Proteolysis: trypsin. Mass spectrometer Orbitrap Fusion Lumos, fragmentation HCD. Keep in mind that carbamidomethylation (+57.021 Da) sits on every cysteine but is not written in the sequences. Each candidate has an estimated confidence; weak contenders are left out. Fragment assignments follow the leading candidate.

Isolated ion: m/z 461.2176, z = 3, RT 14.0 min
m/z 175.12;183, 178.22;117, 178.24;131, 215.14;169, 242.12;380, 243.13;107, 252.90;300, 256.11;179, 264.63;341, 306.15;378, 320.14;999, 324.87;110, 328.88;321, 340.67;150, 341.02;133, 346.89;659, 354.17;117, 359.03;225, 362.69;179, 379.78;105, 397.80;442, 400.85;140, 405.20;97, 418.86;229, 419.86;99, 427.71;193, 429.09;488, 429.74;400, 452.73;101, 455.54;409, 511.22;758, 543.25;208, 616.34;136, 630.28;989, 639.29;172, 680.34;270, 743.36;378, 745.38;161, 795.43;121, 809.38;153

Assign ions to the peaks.
y1 (175.12); y4 (543.25); y5 (630.28); y6 (743.36); b4 (511.22); b4++ (256.11); b5 (639.29); b5++ (320.14); y7-NH3++ (427.71); precursor-NH3+++ (455.54)

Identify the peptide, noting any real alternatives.
RCGHQISACHR
P(correct): 0.99
Close rivals: none found

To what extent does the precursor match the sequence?
theoretical_mz=461.2157; error=+4.2 ppm.

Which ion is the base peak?
The peak at m/z 320.14 belongs to b5++, i.e. the first 5 residues (RCGHQ), charge 2+.

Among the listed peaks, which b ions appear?
b4 and b5.